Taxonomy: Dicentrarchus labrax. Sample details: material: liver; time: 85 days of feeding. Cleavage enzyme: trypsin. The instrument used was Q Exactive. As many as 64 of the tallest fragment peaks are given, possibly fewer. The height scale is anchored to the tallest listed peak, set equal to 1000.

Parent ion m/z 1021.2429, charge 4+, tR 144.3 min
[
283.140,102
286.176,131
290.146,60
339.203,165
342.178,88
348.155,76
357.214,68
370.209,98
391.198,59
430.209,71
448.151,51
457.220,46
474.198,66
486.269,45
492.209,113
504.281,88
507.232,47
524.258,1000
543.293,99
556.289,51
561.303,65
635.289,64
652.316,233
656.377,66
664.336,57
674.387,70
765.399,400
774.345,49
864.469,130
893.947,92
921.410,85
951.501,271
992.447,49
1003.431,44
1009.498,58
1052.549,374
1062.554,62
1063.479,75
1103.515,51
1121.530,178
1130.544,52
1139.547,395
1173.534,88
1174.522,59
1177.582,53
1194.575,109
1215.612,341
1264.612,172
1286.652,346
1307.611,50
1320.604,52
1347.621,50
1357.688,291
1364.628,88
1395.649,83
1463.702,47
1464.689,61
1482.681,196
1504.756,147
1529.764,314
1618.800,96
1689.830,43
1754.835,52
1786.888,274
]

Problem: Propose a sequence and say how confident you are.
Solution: ALTAFGLDSNMWGVNVQPYSGSPANFAAYTSVLQPHDR - firm, 99%

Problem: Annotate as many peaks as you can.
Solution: y4 = 524.258, y6 = 765.399, y21^2 = 1139.547, y9 = 1052.549, y11 = 1286.652, y10 = 1215.612, y12 = 1357.688, y16 = 1786.888, y8 = 951.501, y5 = 652.316, b11 = 1121.530, b4-H2O = 339.203, y13 = 1504.756, b3 = 286.176, y7 = 864.469, internal PYSGS = 492.209, y22-H2O^2 = 1194.575, internal PAN = 283.140, b6-H2O = 543.293, internal GVNV = 370.209, y14 = 1618.800, y16^2 = 893.947, b13 = 1364.628, internal NVQ = 342.178, b5 = 504.281, internal PYS = 348.155, internal PANF = 430.209, b7 = 674.387, b4 = 357.214, b7-H2O = 656.377, b6 = 561.303, y5-NH3 = 635.289, y2 = 290.146, y19^2 = 1009.498, y21-H2O^2 = 1130.544, internal DSNM = 448.151, b11-H2O = 1103.515, b12 = 1307.611, y4-NH3 = 507.232, b14 = 1463.702, internal WGVN = 457.220, b5-H2O = 486.269, y15 = 1689.830

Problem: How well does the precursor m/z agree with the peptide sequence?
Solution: The theoretical m/z is 1021.2430, which gives an error of -0.1 ppm.